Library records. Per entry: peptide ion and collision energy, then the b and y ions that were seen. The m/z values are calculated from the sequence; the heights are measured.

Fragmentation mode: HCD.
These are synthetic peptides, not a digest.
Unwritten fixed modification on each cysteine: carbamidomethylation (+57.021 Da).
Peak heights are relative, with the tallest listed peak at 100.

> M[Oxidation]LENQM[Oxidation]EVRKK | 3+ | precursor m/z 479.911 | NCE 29
147.113 <24> "y1";
261.127 <8> "b2";
390.169 <5> "b3";
431.309 <6> "y3";
467.761 <8> "y7(2+)";
524.782 <40> "y8(2+)";
530.377 <9> "y4";
589.303 <100> "y9(2+)";
645.845 <46> "y10(2+)";
659.420 <8> "y5";
806.455 <7> "y6"

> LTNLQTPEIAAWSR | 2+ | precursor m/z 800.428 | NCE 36
175.119 <8> "y1";
215.139 <8> "b2";
262.151 <6> "y2";
329.182 <29> "b3";
442.266 <9> "b4";
448.230 <7> "y3";
465.246 <2> "y8(2+)";
519.267 <9> "y4";
570.325 <1> "b5";
590.305 <14> "y5";
636.341 <2> "y11(2+)";
671.372 <1> "b6";
693.362 <1> "y12(2+)";
703.389 <17> "y6";
832.431 <6> "y7";
929.484 <100> "y8";
1030.532 <42> "y9";
1158.590 <29> "y10";
1271.674 <9> "y11";
1385.717 <3> "y12";
1486.765 <1> "y13"

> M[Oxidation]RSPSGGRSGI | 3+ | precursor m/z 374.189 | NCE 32
132.102 <5> "y1";
152.576 <1> "b2(2+)";
189.123 <2> "y2";
196.092 <6> "b3(2+)";
273.653 <1> "y6(2+)";
276.155 <3> "y3";
288.134 <1> "b5(2+)";
304.144 <12> "b2";
365.696 <1> "y8(2+)";
391.176 <46> "b3";
423.206 <1> "b8(2+)";
432.257 <3> "y4";
466.722 <1> "b9(2+)";
487.262 <3> "y10(2+)";
489.278 <21> "y5";
495.233 <3> "b10(2+)";
546.299 <100> "y6";
575.261 <1> "b5";
633.331 <49> "y7";
730.384 <3> "y8";
817.416 <1> "y9"